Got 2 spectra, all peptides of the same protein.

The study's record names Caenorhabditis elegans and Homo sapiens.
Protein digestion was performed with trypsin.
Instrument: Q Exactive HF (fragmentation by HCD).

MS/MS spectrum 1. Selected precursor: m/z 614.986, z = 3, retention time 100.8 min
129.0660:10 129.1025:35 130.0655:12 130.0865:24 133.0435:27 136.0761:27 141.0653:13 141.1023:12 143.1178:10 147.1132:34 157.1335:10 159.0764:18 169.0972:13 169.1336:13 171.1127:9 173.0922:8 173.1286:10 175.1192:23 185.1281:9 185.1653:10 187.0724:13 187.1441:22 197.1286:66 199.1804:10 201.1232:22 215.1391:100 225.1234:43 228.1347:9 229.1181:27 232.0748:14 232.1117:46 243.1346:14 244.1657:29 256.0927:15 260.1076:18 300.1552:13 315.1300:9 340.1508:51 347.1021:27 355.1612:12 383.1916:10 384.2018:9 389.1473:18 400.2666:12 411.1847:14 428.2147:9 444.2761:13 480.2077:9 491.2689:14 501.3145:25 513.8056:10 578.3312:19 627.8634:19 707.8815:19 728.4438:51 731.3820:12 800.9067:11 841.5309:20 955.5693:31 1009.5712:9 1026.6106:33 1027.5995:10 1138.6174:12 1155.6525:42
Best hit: ELDAC[Carbamidomethyl]VEANLNLTRPK
Probability correct: 99%
Fragment assignments: [(147.1132, "y(1)"), (244.1657, "y(2)"), (400.2666, "y(3)"), (501.3145, "y(4)"), (728.4438, "y(6)"), (841.5309, "y(7)"), (955.5693, "y(8)"), (1026.6106, "y(9)"), (513.8056, "y(9)++"), (1155.6525, "y(10)"), (578.3312, "y(10)++"), (627.8634, "y(11)++"), (707.8815, "y(12)++"), (800.9067, "y(14)++"), (243.1346, "b(2)"), (129.1025, "y(1)-H2O"), (130.0865, "y(1)-NH3"), (1009.5712, "y(9)-NH3"), (1138.6174, "y(10)-NH3"), (225.1234, "b(2)-H2O"), (340.1508, "b(3)-H2O"), (411.1847, "b(4)-H2O"), (215.1391, "a(2)"), (159.0764, "int DA-CO"), (187.0724, "int DA"), (201.1232, "int LD-CO"), (228.1347, "int NL"), (229.1181, "int LD"), (232.0748, "int AC[Carbamidomethyl]"), (232.1117, "int C[Carbamidomethyl]V-CO"), (260.1076, "int C[Carbamidomethyl]V"), (300.1552, "int LDA"), (315.1300, "int EAN"), (347.1021, "int DAC[Carbamidomethyl]"), (389.1473, "int C[Carbamidomethyl]VE"), (428.2147, "int EANL"), (133.0435, "immonium C(cam)")]

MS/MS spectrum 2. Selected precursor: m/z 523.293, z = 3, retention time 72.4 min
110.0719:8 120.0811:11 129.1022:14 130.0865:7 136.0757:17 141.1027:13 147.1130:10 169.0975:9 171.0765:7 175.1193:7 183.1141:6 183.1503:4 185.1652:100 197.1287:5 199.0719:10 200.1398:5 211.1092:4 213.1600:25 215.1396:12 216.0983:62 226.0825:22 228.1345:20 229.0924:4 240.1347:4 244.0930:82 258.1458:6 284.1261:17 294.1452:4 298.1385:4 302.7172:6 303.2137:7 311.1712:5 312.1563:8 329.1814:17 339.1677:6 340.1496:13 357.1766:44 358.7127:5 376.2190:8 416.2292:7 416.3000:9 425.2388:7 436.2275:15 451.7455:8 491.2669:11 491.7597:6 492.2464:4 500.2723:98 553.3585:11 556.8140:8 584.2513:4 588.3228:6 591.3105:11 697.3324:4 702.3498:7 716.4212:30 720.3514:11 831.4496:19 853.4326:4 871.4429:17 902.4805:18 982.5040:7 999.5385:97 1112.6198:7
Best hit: VLNELPADYHLRK
Probability correct: 99%
Fragment assignments: [(147.1130, "y(1)"), (303.2137, "y(2)"), (416.3000, "y(3)"), (553.3585, "y(4)"), (716.4212, "y(5)"), (358.7127, "y(5)++"), (831.4496, "y(6)"), (416.2292, "y(6)++"), (902.4805, "y(7)"), (451.7455, "y(7)++"), (999.5385, "y(8)"), (500.2723, "y(8)++"), (1112.6198, "y(9)"), (556.8140, "y(9)++"), (213.1600, "b(2)"), (129.1022, "y(1)-H2O"), (130.0865, "y(1)-NH3"), (200.1398, "y(3)-NH3++"), (982.5040, "y(8)-NH3"), (491.2669, "y(8)-H2O++"), (491.7597, "y(8)-NH3++"), (185.1652, "a(2)"), (141.1027, "int PA-CO"), (169.0975, "int PA"), (216.0983, "int NE-CO"), (226.0825, "int NE-H2O"), (228.1345, "int LN"), (244.0930, "int NE"), (284.1261, "int PAD"), (339.1677, "int LNE-H2O"), (357.1766, "int LNE"), (584.2513, "int PADYH"), (697.3324, "int PADYHL"), (110.0719, "immonium H"), (136.0757, "immonium Y")]

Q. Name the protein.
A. NADH dehydrogenase [ubiquinone] 1 alpha subcomplex subunit 8 (ndua-8, Q9BL03, Caenorhabditis elegans).

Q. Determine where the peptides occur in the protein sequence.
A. ELDACVEANLNLTRPK (110-125), VLNELPADYHLRK (156-168).

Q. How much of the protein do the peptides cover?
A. The coverage comes to 29 of 183 residues, or 16%.